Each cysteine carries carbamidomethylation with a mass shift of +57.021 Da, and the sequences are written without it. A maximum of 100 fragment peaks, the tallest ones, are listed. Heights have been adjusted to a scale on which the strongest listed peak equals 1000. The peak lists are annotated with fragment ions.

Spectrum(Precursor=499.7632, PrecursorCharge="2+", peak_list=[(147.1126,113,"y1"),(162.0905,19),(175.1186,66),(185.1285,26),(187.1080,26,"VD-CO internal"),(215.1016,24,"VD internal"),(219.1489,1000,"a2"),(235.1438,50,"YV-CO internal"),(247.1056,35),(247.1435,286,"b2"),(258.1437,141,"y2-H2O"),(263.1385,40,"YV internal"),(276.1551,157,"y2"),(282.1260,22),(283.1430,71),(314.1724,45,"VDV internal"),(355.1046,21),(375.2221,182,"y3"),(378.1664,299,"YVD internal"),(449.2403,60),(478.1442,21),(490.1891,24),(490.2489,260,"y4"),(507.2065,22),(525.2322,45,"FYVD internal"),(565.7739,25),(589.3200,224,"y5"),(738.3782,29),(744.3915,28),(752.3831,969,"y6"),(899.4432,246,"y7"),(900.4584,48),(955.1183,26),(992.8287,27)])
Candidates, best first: {"VFYVDVEK": "near certain"}
Modified residues: none
Elemental formula: C48H71N9O14
Calculated monoisotopic mass: 997.5120 Da
Precursor mass error: -0.2 ppm
Cleavages seen: 7 of 7
Protein: DUF4806 domain-containing protein (C28C12.12, Q95QT5)
Protein positions: 179-186
Order not shown by the fragments: none

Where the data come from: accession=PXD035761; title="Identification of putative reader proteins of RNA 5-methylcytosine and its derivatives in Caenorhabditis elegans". Organism(s): Caenorhabditis elegans. Sample details: material: whole worm lysate, RNA bait pulldown; time: gravid adult; medium: NGM plates with E. coli HB101. Protease for the digest: trypsin. Spectrometer: Q Exactive. Where isotope peaks gave a fragment's charge, it was converted to its singly charged m/z.